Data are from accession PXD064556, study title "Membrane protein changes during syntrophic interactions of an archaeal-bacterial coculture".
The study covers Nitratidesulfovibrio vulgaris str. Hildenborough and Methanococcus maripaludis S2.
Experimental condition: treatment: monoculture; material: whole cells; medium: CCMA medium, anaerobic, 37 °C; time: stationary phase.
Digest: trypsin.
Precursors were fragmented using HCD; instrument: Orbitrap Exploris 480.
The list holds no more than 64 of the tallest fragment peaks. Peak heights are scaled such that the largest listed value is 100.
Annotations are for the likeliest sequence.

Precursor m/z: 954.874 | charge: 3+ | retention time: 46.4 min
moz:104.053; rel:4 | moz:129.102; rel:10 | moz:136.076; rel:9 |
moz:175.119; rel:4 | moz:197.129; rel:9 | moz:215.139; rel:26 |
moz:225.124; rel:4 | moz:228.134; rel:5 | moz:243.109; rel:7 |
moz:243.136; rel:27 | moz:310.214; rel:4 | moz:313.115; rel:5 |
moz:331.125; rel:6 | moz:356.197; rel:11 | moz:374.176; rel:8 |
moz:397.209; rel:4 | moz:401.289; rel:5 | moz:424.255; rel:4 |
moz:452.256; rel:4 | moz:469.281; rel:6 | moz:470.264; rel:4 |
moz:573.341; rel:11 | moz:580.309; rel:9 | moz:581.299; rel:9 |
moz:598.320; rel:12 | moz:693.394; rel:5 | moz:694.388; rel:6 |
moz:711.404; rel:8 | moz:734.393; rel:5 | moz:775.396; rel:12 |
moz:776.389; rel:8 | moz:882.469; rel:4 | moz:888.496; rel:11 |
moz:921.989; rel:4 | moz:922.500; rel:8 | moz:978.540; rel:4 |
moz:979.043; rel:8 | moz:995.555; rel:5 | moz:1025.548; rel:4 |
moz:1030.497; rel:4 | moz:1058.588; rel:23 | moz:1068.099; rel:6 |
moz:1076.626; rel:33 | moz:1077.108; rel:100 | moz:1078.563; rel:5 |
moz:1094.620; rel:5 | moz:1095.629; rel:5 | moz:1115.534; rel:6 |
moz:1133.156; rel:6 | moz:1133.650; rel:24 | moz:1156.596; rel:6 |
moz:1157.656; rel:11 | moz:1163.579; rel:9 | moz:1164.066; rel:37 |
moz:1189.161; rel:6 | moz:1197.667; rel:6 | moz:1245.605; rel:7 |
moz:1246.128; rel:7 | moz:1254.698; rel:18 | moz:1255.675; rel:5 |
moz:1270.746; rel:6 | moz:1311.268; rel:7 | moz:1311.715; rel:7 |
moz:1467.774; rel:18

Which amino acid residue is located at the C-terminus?
R (arginine).

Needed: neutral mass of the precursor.
The value is 2861.600 Da, the product of (m/z − 1.00728) and 3.

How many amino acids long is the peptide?
It contains 26 residues.

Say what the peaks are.
175.119 = y1, 215.139 = a2, 225.124 = b2-18, 243.136 = b2, 310.214 = internal-LPV, 313.115 = internal-NSE-18, 331.125 = internal-NSE, 401.289 = y3, 424.255 = internal-PVIN, 452.256 = b4-18, 469.281 = internal-IINQ, 470.264 = b4, 573.341 = y5, 580.309 = b5-18, 581.299 = b5-17, 598.320 = b5, 693.394 = b6-18, 694.388 = b6-17, 711.404 = b6, 775.396 = y7, 888.496 = y8, 921.989 = y17^2, 922.500 = b17-18^2, 978.540 = y18^2, 979.043 = b18-18^2, 1058.588 = y10, 1068.099 = y20-17^2, 1133.156 = y21^2, 1157.656 = y11, 1270.746 = y12

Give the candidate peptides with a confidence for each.
  EIINQLPVINSENKLVGILSDGDILR (very strong, 99%)

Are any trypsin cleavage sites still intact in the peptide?
Missed sites: 1, after K14.

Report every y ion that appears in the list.
y1, y3, y5, y7, y8, y10, y11, y12, y17, y18 and y21.

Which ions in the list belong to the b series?
b2, b4, b5 and b6.